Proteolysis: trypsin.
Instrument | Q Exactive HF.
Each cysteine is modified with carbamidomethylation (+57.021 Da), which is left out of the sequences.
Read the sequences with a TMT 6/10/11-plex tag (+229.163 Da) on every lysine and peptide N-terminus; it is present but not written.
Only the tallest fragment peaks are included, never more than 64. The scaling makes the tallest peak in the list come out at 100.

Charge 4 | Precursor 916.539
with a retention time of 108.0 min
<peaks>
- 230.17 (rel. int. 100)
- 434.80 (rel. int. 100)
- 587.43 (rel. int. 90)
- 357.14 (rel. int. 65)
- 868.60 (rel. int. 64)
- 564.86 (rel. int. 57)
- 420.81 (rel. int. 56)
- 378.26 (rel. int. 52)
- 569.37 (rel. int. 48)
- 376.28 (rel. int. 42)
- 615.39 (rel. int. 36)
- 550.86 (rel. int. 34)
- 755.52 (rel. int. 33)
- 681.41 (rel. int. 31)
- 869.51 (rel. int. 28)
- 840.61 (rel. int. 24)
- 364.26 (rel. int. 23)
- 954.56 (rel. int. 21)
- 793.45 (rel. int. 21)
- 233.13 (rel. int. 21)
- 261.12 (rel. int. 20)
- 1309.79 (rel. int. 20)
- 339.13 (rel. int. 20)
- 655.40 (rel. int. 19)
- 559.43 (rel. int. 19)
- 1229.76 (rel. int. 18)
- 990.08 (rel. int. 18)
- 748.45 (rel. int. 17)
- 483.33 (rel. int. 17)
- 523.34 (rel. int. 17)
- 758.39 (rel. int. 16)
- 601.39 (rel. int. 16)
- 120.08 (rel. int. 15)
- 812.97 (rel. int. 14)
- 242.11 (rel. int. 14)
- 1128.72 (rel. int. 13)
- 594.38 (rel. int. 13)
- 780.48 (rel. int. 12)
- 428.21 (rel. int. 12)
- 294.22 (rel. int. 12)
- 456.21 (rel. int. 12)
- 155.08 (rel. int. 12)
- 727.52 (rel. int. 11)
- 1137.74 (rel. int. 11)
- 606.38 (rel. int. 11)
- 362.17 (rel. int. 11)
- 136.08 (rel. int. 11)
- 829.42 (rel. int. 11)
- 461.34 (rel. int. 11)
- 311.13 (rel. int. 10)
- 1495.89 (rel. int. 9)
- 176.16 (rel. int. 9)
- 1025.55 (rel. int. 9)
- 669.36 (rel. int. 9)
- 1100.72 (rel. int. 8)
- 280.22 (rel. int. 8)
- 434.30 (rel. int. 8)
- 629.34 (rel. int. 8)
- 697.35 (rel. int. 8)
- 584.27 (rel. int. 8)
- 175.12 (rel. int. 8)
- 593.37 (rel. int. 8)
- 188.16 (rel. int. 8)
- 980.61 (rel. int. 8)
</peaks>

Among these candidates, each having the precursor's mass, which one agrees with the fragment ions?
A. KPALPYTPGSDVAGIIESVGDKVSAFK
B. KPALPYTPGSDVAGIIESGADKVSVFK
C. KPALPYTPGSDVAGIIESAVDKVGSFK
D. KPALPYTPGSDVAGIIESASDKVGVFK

Choose A, KPALPYTPGSDVAGIIESVGDKVSAFK.

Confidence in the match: 0.99
Annotated peaks:
120.08  F immonium
136.08  Y immonium
155.08  PG internal
230.17  intact tag
233.13  PY-CO internal
242.11  PGS internal
261.12  PY internal
294.22  b1++
357.14  PGSD internal
362.17  PYT internal
376.28  y1
378.26  b3++
434.80  b4++
456.21  PGSDV internal
483.33  b5++
523.34  y2
559.43  a1
564.86  b6++
569.37  y6++
587.43  b1
594.38  y3
606.38  b7-H2O++
615.39  b7++
655.40  y8++
681.41  y4
727.52  a3
748.45  y10++
755.52  b3
780.48  y5
793.45  b11++
812.97  y11++
840.61  a4
868.60  b4
869.51  y12++
954.56  y14++
990.08  y15++
1100.72  a6
1128.72  b6
1137.74  y6
1229.76  b7
1309.79  y8
1495.89  y10